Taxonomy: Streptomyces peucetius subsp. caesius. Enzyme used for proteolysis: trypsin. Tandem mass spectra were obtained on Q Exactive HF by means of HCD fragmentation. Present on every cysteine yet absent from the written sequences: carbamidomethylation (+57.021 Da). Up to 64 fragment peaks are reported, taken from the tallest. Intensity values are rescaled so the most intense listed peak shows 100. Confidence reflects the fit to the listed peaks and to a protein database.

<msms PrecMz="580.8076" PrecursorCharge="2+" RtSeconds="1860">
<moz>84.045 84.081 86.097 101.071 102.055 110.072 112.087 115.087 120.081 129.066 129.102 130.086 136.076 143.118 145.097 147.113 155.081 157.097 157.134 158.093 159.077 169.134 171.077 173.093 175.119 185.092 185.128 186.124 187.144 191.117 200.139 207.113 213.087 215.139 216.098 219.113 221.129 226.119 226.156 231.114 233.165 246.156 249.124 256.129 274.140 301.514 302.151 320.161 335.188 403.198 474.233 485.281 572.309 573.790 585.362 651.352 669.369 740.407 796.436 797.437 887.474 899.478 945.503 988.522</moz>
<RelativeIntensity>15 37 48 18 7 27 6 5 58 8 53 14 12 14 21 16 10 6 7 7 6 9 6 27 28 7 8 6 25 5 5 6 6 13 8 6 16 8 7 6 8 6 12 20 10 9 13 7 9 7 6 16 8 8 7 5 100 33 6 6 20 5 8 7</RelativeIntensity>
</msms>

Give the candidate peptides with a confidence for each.
TATFAPSPGVGR
ID confidence: 99%
Competing matches: none in contention

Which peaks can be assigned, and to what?
669.369 [y7], 120.081 [Imm-F], 129.102 [int. GV-CO], 740.407 [y8], 175.119 [y1], 173.093 [b2], 145.097 [a2], 256.129 [b3-H2O], 887.474 [y9], 485.281 [y5], 221.129 [int. TF-CO], 302.151 [int. ATF-H2O], 249.124 [int. TF], 274.140 [b3], 155.081 [b2-H2O], 335.188 [y7 2+], 320.161 [int. ATF], 403.198 [b4-H2O], 988.522 [y10], 158.093 [y1-NH3], 185.092 [int. PS], 231.114 [int. TF-H2O], 112.087 [Imm-R-NH3], 157.097 [int. GV], 474.233 [b5-H2O], 219.113 [int. FA], 651.352 [y7-H2O], 191.117 [int. FA-CO]

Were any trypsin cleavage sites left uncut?
None.

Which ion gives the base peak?
For m/z 669.369, the assignment is y7: the last 7 residues (PSPGVGR), charge 1+.

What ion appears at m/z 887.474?
That peak, m/z 887.474, is y9: the last 9 residues (FAPSPGVGR), charge 1+.